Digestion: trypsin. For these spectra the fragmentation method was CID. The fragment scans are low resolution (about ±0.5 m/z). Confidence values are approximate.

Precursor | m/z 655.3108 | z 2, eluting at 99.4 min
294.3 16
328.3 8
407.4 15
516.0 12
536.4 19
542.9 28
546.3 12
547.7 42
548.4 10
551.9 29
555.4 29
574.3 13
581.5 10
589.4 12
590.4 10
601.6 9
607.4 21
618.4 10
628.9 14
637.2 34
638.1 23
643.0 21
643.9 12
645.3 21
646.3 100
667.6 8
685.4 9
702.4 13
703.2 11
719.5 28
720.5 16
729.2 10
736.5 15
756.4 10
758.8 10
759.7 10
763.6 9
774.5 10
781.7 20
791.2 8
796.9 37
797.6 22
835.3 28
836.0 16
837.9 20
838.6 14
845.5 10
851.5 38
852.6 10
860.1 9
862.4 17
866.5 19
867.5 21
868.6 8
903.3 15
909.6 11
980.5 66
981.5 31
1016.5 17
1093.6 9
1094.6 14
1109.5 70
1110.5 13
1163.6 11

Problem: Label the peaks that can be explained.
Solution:
| m/z | ion |
|---|---|
| 294.3 | y2 |
| 407.4 | y3 |
| 536.4 | y4 |
| 607.4 | y5 |
| 736.5 | y6 |
| 851.5 | y7 |
| 980.5 | y8 |
| 1109.5 | y9 |
| 555.4 | y9 2+ |
| 574.3 | b5 |
| 774.5 | b7 |
| 1016.5 | b9 |
| 1163.6 | b10 |
| 589.4 | y5-H2O |
| 685.4 | b6-H2O |
| 756.4 | b7-H2O |
| 646.3 | prec-H2O 2+ |
| 852.6 | y7 iso1 |
| 981.5 | y8 iso1 |
| 1110.5 | y9 iso1 |

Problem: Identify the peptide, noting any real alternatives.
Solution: SLEEDEAEIFK (prob. 0.99)

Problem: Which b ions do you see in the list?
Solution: b5, b7, b9 and b10.